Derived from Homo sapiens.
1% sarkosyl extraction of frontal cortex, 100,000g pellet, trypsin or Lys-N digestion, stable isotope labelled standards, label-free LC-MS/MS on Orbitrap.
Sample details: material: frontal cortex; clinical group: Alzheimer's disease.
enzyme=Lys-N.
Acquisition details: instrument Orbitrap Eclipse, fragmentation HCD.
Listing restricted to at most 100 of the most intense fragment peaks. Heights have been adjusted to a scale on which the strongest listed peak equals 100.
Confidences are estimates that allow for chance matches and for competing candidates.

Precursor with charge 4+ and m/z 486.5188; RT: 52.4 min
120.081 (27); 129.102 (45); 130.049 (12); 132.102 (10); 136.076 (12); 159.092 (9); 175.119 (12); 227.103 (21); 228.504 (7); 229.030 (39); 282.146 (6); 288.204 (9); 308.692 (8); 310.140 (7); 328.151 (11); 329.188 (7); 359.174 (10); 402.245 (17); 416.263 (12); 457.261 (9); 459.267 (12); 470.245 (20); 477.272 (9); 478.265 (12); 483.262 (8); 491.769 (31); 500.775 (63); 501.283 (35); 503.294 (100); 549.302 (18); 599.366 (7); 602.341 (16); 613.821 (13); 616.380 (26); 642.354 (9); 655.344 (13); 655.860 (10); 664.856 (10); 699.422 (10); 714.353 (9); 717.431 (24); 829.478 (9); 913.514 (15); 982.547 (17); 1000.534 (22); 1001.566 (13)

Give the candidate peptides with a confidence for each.
* KLRLESEGSPETLTNLR (confidence 99%)

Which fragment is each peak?
175.119 -> y1; 227.103 -> internal PE; 288.204 -> y2; 308.692 -> y5^2+; 310.140 -> internal PET-18; 328.151 -> internal PET; 402.245 -> y3; 457.261 -> b8^2+; 491.769 -> b9-18^2+; 500.775 -> b9^2+; 503.294 -> y4; 549.302 -> b10^2+; 613.821 -> b11^2+; 616.380 -> y5; 655.344 -> b12-18^2+; 699.422 -> y6-18; 717.431 -> y6; 913.514 -> b8; 982.547 -> b9-18; 1000.534 -> b9